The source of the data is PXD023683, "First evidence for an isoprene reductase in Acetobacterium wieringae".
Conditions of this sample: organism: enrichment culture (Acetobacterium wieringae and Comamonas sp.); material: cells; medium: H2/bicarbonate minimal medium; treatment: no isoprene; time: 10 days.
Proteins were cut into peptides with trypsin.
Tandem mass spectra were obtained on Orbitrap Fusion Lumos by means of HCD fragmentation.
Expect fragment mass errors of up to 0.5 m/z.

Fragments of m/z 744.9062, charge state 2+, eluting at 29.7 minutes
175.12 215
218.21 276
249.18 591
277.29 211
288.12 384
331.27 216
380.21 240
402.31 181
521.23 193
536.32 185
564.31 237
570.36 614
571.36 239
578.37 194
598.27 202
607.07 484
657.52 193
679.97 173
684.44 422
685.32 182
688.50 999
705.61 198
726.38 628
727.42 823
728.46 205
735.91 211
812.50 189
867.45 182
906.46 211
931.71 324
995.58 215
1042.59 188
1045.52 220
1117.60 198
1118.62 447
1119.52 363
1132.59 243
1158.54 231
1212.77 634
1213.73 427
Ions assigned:
y2 +AK: 218.21
y3 +L: 331.27
y4 +A: 402.31
y6 +PA: 570.36
y7 +N: 684.44
y8 +K: 812.50
y11²⁺ +DDL: 578.37
y12 +G: 1212.77
y12²⁺: 607.07
y13²⁺ +Y: 688.50
b2 +IY: 277.29
b5 +GDD: 564.31
b11: 1158.54
a2: 249.18
a5: 536.32
prec-H2O²⁺: 735.91
y6 13C: 571.36
y7 13C: 685.32
y12 13C: 1213.73
Likeliest peptide: IYGDDLKNPAALAK [high]; else LYGDDLKNPAALAK [very low]
Leucine and isoleucine cannot be told apart here.
Modifications: none
Theoretical neutral mass: 1487.7984 Da
Mass error: -0.4 ppm
Intensity explained: 53%
Bond coverage: 10 of 13
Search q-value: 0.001
Observed mass: 1487.798 Da
Specificity: one end was not made by the enzyme